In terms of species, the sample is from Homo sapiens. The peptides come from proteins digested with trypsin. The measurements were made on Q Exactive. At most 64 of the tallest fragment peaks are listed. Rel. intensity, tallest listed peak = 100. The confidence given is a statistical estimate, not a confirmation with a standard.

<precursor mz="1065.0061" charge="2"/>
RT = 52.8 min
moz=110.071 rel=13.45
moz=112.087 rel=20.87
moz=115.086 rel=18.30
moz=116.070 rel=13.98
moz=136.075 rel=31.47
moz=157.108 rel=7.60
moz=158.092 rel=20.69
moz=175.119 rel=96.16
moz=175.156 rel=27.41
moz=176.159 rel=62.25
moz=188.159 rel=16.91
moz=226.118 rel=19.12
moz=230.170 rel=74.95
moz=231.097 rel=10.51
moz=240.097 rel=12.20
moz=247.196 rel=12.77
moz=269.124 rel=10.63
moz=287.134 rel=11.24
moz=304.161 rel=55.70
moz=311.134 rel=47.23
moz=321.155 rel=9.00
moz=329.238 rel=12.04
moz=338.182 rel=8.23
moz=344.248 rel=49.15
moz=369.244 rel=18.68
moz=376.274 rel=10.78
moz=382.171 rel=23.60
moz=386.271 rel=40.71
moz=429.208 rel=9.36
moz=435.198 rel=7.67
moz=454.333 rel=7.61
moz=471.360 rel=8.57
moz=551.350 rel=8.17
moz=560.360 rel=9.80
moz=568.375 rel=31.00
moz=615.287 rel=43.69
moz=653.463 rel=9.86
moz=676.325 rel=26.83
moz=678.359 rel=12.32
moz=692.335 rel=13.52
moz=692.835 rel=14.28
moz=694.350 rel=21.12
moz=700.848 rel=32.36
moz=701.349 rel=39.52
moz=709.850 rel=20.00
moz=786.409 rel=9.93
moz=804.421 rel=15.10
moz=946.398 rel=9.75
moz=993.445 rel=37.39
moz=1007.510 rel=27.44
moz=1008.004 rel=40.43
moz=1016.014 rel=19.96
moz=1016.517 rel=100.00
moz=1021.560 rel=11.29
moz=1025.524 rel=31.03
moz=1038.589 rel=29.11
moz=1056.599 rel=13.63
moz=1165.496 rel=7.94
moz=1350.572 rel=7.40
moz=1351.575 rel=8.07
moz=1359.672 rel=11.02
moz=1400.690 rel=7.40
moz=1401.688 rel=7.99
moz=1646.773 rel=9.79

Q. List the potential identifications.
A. [TMT6plex]-RLS[Phospho]LGQGDSTEAATEER (prob. 99%)

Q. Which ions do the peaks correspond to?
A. 175.12 = y1; 304.16 = y2; 676.33 = y6; 993.45 = y9; 1165.50 = y11; 1350.57 = y13; 386.27 = b1; 157.11 = y1-H2O; 158.09 = y1-NH3; 287.13 = y2-NH3; 568.38 = b3-H3PO4; 1038.59 = b8-H3PO4; 678.36 = b11-H3PO4²⁺; 471.36 = a2; 1016.01 = precursor-H3PO4²⁺; 112.09 = immonium R-NH3; 230.17 = whole tag; 1351.58 = y13 iso1